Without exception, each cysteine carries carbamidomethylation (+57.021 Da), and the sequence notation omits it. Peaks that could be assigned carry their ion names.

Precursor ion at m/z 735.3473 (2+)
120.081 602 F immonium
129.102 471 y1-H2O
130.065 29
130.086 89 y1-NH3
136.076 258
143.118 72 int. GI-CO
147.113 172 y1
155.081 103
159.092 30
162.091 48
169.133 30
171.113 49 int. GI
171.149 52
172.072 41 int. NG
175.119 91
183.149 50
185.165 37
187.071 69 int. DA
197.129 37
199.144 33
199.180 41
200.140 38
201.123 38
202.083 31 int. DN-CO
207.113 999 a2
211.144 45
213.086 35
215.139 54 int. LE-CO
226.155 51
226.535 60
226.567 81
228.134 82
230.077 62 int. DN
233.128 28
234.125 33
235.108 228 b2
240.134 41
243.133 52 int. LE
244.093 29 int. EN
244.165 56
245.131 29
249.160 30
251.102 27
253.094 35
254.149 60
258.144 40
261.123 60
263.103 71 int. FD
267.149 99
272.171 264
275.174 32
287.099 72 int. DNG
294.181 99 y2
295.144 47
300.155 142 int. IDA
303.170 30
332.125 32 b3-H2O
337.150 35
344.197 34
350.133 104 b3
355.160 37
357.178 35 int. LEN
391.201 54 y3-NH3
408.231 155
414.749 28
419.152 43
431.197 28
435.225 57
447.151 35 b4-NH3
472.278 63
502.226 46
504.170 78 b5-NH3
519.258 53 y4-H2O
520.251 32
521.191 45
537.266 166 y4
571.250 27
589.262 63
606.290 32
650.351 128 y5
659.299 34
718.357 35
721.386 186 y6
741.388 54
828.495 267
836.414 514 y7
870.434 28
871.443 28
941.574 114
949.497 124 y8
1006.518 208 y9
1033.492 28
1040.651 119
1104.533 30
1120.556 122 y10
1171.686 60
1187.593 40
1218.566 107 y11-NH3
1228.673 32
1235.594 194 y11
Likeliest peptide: SFDNGIDALENFK
ID confidence: confident, 99%
Also possible: none found
Chemical formula: C65H96N16O23 | Monoisotopic mass: 1468.6834 Da | Explained intensity: 60% | Cleavages seen: 10 of 12 | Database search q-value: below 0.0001 | Protein match: Response regulator with CheY-like receiver domain and winged-helix DNA-binding domain (Ferpe_0988, H9UC55) | Organism: Fervidobacterium pennivorans | Observed mass: 1468.680 Da | Termini: one end was not made by the enzyme | Stretches of unproven order: S1-F2, E10-N11

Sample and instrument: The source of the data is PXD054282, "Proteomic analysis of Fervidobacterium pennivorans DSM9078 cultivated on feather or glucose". The origin of the sample is Fervidobacterium pennivorans DSM 9078. Sample details: strain: DSM 9078; genome: CP003260. Peptides were produced with trypsin as the protease. Run on Orbitrap Exploris 480.